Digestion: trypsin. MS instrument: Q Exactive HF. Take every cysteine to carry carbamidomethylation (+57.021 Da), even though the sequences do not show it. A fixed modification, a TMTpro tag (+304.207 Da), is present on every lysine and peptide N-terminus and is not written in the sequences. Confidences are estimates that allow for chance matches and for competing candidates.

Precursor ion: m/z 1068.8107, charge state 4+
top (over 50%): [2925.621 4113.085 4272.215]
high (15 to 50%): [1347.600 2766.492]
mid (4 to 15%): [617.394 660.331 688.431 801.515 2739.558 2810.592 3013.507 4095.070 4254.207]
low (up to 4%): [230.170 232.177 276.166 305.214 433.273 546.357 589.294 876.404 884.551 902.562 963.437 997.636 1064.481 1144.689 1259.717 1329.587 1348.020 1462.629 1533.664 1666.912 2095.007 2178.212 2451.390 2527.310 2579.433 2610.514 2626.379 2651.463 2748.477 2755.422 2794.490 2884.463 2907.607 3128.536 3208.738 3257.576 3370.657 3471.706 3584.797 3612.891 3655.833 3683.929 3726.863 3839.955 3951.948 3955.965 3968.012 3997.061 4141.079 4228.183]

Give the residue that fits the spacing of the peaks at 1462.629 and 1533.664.
Gap of 71.035 observed, consistent with residue mass 71.037 for alanine (A).

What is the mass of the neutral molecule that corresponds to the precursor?
Using (m/z − 1.00728) × 4, the mass is 4271.214 Da.

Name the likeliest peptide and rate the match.
QLAALTLEDEEEVKKEADPGETSSEAPSETR
Conf.: 99%

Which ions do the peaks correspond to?
4272.22  prec
2925.62  b18
1347.60  y13
2739.56  b16
3013.51  y22
2810.59  b17
688.43  b4
660.33  y6
801.52  b5
617.39  b3
2527.31  y18
276.17  y2
2610.51  b15
433.27  b1
902.56  b6
589.29  y5
3612.89  b25
3683.93  b26
3471.71  y26
1064.48  y10
2907.61  b18-H2O
1259.72  b9
3128.54  y23
3839.96  y30
2178.21  b14
546.36  b2
3208.74  b21
2755.42  y20
3370.66  y25
2884.46  y21
3257.58  y24
884.55  b6-H2O
2626.38  y19
1462.63  y14
3726.86  y29
3655.83  y28
1329.59  y13-H2O
963.44  y9
1144.69  b8
2095.01  y17
3584.80  y27
1533.66  y15
305.21  cleaved tag
3997.06  b29
997.64  b7-H2O
876.40  y8